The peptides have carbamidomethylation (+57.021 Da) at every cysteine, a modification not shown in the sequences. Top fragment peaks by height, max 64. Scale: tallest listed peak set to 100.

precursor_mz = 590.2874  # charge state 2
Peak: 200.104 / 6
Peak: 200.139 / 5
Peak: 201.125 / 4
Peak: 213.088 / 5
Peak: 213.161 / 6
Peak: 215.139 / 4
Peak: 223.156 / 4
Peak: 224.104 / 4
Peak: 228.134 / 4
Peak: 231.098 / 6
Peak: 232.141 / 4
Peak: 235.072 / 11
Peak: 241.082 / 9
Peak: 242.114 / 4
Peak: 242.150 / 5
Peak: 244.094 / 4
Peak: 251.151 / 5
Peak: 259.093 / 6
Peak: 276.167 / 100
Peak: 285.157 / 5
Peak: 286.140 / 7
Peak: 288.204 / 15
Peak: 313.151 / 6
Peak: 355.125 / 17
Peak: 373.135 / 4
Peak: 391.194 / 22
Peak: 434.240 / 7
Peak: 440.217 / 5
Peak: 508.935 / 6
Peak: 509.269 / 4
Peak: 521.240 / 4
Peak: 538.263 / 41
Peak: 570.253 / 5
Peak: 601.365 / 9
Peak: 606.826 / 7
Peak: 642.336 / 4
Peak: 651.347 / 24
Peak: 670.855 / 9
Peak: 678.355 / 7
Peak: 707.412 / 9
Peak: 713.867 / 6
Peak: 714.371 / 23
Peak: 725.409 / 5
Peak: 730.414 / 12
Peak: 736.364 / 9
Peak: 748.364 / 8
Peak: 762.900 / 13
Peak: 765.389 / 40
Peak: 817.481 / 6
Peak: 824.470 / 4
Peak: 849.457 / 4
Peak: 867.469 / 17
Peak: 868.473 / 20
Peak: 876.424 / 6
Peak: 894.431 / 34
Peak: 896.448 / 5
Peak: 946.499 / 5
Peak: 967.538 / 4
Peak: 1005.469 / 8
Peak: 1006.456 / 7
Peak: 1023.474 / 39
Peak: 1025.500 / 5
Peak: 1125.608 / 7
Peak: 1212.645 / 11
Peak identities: y2 276.167, y3 391.194, y4 538.263, y5 651.347, y6 765.389, y7 894.431, y8 1023.474, b3 286.140, y4-NH3 521.240, y6-NH3 748.364, y7-H2O 876.424, y8-NH3 1006.456, int(NL-CO) 200.139, int(NL) 228.134, int(EE-CO) 231.098, int(EE-H2O) 241.082, int(EN) 244.094, int(EE) 259.093, int(EEN-H2O) 355.125, int(EEN) 373.135
Best match: GVEENLFDTR - 99%
Modified residues: none; Elemental formula: C50H78N14O19; Calculated mass: 1178.5568 Da; Bonds covered: 7 of 9

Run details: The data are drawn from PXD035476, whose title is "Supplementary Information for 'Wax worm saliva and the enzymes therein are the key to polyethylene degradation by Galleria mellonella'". Species sampled: Galleria mellonella. Conditions of this sample: material: saliva; time: larva; medium: beeswax. The protease used was trypsin. The instrument was Q Exactive HF.